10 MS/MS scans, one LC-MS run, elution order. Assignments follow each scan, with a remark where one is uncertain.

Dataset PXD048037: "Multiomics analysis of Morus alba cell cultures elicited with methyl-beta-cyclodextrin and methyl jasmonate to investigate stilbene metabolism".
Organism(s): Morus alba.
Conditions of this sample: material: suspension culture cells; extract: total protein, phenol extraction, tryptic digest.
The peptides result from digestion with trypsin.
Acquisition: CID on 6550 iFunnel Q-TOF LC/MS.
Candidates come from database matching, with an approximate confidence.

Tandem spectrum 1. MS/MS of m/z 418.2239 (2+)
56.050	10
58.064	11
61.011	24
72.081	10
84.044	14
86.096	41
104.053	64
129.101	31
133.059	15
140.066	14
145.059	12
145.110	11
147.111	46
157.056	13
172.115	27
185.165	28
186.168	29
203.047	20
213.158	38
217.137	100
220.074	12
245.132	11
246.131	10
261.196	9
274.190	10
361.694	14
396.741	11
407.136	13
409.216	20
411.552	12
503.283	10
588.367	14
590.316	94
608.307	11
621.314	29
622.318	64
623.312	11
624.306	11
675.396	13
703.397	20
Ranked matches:
  MISDIQK with an M+1 precursor (95%)
Backbone bonds with an ion: 4 of 6
Peaks accounted for:
217.14	a2
590.32	y5
104.05	immonium M
147.11	y1
86.10	immonium L/I
129.10	y1-H2O
703.40	y6
84.04	immonium Q-NH3
245.13	b2
503.28	y4

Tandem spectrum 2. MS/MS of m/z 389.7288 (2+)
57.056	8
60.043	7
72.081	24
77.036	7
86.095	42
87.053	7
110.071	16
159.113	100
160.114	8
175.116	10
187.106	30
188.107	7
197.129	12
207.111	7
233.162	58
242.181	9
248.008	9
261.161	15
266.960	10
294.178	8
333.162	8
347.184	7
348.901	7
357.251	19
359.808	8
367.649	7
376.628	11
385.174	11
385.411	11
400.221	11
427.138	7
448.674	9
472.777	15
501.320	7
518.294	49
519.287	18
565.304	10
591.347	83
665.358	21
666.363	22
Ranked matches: unidentified

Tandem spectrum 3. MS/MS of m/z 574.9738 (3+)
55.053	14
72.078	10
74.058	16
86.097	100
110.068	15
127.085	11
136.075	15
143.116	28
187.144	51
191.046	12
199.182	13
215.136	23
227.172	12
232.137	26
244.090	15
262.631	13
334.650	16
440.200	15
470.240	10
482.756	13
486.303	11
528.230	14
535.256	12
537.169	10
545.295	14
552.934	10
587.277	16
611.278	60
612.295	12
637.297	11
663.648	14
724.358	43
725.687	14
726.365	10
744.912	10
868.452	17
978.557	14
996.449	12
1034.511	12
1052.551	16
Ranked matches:
  TLADVK[Carbamyl]GGTLISYEGR (40%)
Peaks accounted for:
86.10	immonium L/I
611.28	y5
187.14	a2
724.36	y6
232.14	y2
215.14	b2
868.45	b9-H2O
74.06	immonium T
1052.55	y10
136.08	immonium Y
262.63	y4²⁺
1034.51	y10-H2O
227.17	LI internal
72.08	immonium V

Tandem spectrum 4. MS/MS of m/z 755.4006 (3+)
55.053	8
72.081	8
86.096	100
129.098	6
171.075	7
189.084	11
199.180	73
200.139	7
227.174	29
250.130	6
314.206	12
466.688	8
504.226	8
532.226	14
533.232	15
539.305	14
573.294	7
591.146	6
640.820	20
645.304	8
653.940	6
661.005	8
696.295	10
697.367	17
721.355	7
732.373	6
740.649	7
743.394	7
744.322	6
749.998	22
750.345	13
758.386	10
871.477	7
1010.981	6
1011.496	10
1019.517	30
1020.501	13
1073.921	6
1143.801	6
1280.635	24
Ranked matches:
  LISTS[Formyl]EVILPNSENTVGGHLR (25%)
  LIST[Formyl]SEVILPNSENTVGGHLR (10%)
Peaks accounted for (first sequence):
86.10	immonium L/I
199.18	a2
1019.52	y19²⁺
227.17	b2
1280.64	y12
640.82	y12²⁺
697.37	y13²⁺
539.31	y5
314.21	b3
758.39	b7
72.08	immonium V
871.48	b8
1010.98	y19-NH3²⁺

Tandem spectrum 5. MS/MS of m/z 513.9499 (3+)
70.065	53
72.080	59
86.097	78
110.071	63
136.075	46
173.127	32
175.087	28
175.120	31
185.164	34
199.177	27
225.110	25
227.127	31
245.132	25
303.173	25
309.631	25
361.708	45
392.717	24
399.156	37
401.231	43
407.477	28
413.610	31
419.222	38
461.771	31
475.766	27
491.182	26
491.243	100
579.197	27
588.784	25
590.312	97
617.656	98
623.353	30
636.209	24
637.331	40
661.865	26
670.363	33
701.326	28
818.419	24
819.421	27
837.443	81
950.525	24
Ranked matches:
  SLLHTAVDLVNETK (75%)
Peaks accounted for:
491.24	y4
590.31	y5
837.44	b8
86.10	immonium L/I
110.07	immonium H
72.08	immonium V
361.71	b7²⁺
419.22	b8²⁺
670.36	y12²⁺
173.13	a2
623.35	b6
475.77	b9²⁺
303.17	b6-H2O²⁺
950.53	b9
818.42	y7

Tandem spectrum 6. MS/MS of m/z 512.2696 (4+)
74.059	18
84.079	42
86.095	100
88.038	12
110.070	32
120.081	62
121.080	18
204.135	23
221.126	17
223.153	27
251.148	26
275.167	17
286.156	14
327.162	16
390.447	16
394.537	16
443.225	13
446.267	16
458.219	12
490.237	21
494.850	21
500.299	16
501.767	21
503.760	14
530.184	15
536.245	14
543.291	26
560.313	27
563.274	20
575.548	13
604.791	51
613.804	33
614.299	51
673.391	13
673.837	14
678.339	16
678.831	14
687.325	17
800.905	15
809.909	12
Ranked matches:
  HIEGFGVHTFTFLNK[Carbamyl]AGK (80%)
  HIEGFGVHTFTFLNKAGK[Carbamyl] (10%)
Peaks accounted for (first sequence):
86.10	immonium L/I
120.08	immonium F
604.79	b11-H2O²⁺
84.08	immonium K-NH3
613.80	b11²⁺
110.07	immonium H
223.15	a2
560.31	y5
251.15	b2
543.29	y5-NH3
204.14	y2
563.27	b10²⁺
74.06	y1²⁺
687.33	b12²⁺
275.17	y3
678.34	b12-H2O²⁺
446.27	y4
800.91	b14²⁺
673.39	y6

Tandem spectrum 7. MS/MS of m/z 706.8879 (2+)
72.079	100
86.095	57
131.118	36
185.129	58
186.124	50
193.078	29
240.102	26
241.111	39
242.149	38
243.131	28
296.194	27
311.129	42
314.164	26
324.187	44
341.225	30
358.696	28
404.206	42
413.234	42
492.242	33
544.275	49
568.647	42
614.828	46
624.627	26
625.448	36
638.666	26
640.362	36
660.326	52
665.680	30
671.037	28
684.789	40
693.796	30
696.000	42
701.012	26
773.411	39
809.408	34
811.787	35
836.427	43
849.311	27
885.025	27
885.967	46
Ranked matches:
  LAVENIINAVDNK (35%)
Peaks accounted for:
72.08	immonium V
185.13	b2
86.10	immonium L/I
660.33	y6
614.83	y11²⁺
413.23	b4
773.41	y7
640.36	b6

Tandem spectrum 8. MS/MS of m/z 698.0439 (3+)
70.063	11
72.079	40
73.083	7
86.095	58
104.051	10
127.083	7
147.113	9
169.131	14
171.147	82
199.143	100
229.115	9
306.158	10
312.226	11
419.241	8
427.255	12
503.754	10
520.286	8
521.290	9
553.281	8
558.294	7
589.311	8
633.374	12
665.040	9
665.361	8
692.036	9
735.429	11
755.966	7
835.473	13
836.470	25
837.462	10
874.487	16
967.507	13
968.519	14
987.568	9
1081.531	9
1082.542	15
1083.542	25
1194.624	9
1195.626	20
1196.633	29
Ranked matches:
  VPSLEHDGK[Carbamyl]VIGESLDLIK (20%)
  [Carbamyl]-VPSLEHDGKVIGESLDLIK (15%)
Peaks accounted for (first sequence):
86.10	immonium L/I
72.08	immonium V
874.49	y8
169.13	a2
70.06	immonium P
503.75	b9²⁺
987.57	y9
147.11	y1
692.04	precursor-H2O³⁺
553.28	b10²⁺
73.08	immonium V 13C

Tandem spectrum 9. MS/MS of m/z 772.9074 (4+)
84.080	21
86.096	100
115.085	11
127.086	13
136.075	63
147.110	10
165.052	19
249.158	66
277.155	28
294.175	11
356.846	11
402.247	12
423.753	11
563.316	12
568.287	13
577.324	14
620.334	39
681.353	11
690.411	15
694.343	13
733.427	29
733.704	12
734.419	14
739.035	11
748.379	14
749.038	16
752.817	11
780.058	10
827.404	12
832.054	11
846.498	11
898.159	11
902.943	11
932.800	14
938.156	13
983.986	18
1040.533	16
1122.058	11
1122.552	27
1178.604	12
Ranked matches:
  YLGGDSFTLADLHHLPTIQYLLGSSAK[Carbamyl]K (35%)
Peaks accounted for:
86.10	immonium L/I
249.16	a2
136.08	immonium Y
620.33	y6
733.43	y7
277.16	b2
1122.55	b20²⁺ 13C
84.08	immonium K-NH3
1040.53	b19²⁺
748.38	b20³⁺
938.16	y26³⁺
1178.60	b21²⁺
563.32	y5
1122.06	b20²⁺
846.50	y8
423.75	y8²⁺
147.11	y1

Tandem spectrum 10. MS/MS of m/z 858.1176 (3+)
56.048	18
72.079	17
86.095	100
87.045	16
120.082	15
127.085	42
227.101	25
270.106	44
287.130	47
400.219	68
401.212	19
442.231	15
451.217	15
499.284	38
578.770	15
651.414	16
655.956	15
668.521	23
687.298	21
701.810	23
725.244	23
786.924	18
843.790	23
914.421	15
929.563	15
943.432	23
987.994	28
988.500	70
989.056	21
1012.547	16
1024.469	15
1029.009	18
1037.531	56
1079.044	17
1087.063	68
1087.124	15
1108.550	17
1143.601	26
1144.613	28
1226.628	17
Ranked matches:
  DK[Carbamyl]LVVSTSC[Carbamidomethyl]SLLHTAVDLVNETK (35%)
Peaks accounted for:
86.10	immonium L/I
1087.06	y20²⁺
400.22	b3
1037.53	y19²⁺
287.13	b2
270.11	b2-NH3
499.28	b4
987.99	y18²⁺
1143.60	y21²⁺
1029.01	y19-NH3²⁺
1226.63	y11
72.08	immonium V
442.23	DLVN internal